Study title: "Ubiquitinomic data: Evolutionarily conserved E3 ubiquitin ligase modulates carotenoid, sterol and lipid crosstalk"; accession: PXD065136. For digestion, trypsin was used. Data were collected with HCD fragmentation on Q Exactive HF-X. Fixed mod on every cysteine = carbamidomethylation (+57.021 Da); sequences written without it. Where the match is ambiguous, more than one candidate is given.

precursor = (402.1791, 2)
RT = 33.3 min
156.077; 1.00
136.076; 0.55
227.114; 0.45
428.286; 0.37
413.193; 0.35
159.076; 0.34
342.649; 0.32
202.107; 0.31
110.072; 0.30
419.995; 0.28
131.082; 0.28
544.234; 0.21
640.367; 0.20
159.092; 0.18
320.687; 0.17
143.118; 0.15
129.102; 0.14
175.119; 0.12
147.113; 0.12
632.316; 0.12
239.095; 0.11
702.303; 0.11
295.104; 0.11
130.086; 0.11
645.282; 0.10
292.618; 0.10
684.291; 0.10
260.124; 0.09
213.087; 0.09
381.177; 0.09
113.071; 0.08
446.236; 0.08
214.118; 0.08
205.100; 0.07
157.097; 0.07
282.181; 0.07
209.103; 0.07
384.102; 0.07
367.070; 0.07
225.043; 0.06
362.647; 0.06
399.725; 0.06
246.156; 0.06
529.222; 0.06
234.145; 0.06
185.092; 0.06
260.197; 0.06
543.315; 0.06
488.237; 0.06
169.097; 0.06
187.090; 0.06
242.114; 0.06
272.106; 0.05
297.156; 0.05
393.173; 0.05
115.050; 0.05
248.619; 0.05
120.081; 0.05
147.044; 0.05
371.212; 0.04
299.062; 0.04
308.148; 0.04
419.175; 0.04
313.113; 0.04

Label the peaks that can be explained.
  156.077 y(1)
  227.114 y(2)
  413.193 y(3)
  544.234 y(4)
  645.282 y(5)
  702.303 y(6)
  159.076 b(2)
  260.124 b(3)
  209.103 y(2)-H2O
  684.291 y(6)-H2O
  342.649 y(6)-H2O^2+
  242.114 b(3)-H2O
  131.082 a(2)
  393.173 precursor-H2O^2+
  419.175 TMW internal
  110.072 H immonium
  159.092 W immonium

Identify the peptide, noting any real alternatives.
{"TGTMWAH": 0.99}

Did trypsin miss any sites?
There are none.

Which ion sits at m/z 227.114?
m/z 227.114 is assigned as y(2), that is, the last 2 residues (AH), charge 1+.

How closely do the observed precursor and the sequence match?
Expected m/z 402.1789; deviation +0.5 ppm.

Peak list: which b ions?
b2 and b3.